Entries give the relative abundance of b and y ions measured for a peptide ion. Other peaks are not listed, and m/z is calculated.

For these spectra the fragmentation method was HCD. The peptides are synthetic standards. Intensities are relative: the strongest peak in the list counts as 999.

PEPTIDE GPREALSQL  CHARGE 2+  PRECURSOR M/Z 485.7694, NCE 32
132.102, 210 "y1"
256.135, 30 "b5^2+"
260.160, 60 "y2"
311.183, 60 "b3"
312.677, 80 "b6^2+"
347.193, 80 "y3"
356.193, 90 "b7^2+"
420.222, 20 "b8^2+"
440.225, 50 "b4"
511.262, 330 "b5"
624.346, 999 "b6"
711.378, 509 "b7"
839.437, 330 "b8"

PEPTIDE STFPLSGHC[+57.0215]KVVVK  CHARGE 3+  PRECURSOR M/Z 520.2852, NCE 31
147.113, 110 "y1"
189.087, 180 "b2"
246.181, 100 "y2"
345.250, 30 "y3"
435.255, 20 "y7^2+"
444.318, 10 "y4"
463.766, 20 "y8^2+"
507.282, 160 "y9^2+"
563.824, 150 "y10^2+"
612.350, 999 "y11^2+"
685.884, 330 "y12^2+"
732.444, 30 "y6"
736.408, 10 "y13^2+"
869.503, 10 "y7"
926.524, 20 "y8"
1013.556, 50 "y9"
1126.640, 20 "y10"

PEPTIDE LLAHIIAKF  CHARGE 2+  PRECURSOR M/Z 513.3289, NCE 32
166.086, 999 "y1"
227.175, 350 "b2"
294.181, 190 "y2"
364.726, 260 "y6^2+"
365.218, 130 "y3"
400.245, 290 "y7^2+"
435.271, 699 "b4"
456.787, 180 "y8^2+"
478.302, 150 "y4"
548.355, 539 "b5"
591.386, 240 "y5"
661.440, 370 "b6"
728.445, 170 "y6"
732.477, 390 "b7"
799.482, 350 "y7"

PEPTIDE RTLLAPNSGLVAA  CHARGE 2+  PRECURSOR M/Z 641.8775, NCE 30
161.092, 350 "y2"
260.160, 90 "y3"
371.240, 20 "b3"
383.732, 30 "b7^2+"
427.248, 40 "b8^2+"
455.759, 410 "b9^2+"
484.324, 90 "b4"
512.301, 579 "b10^2+"
555.361, 639 "b5"
561.835, 240 "b11^2+"
597.354, 170 "b12^2+"
728.394, 210 "y8"
766.457, 70 "b7"
799.431, 50 "y9"
853.489, 80 "b8"
910.510, 699 "b9"
1023.595, 999 "b10"
1122.663, 320 "b11"

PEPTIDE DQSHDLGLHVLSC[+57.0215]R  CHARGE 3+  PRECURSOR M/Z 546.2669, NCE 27
175.119, 30 "y1"
244.093, 250 "b2"
331.125, 50 "b3"
386.200, 340 "y6^2+"
422.182, 210 "y3"
442.742, 20 "y7^2+"
468.184, 40 "b4"
471.253, 100 "y8^2+"
502.233, 999 "b9^2+"
527.795, 360 "y9^2+"
535.266, 769 "y4"
551.767, 280 "b10^2+"
583.211, 140 "b5"
585.308, 220 "y10^2+"
608.309, 50 "b11^2+"
634.334, 549 "y5"
653.838, 360 "y11^2+"
696.295, 30 "b6"
697.354, 889 "y12^2+"
753.316, 80 "b7"
771.393, 90 "y6"
866.400, 310 "b8"
941.499, 40 "y8"
1003.459, 30 "b9"
1054.583, 40 "y9"
1169.609, 30 "y10"

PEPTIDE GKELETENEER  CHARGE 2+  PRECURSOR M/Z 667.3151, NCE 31
175.119, 200 "y1"
186.124, 699 "b2"
304.162, 220 "y2"
315.166, 460 "b3"
428.250, 210 "b4"
433.204, 40 "y3"
547.247, 230 "y4"
557.293, 120 "b5"
638.804, 120 "y10^2+"
676.290, 230 "y5"
777.337, 859 "y6"
787.383, 30 "b7"
906.380, 989 "y7"
1019.464, 999 "y8"
1030.469, 30 "b9"
1148.507, 989 "y9"
1159.511, 20 "b10"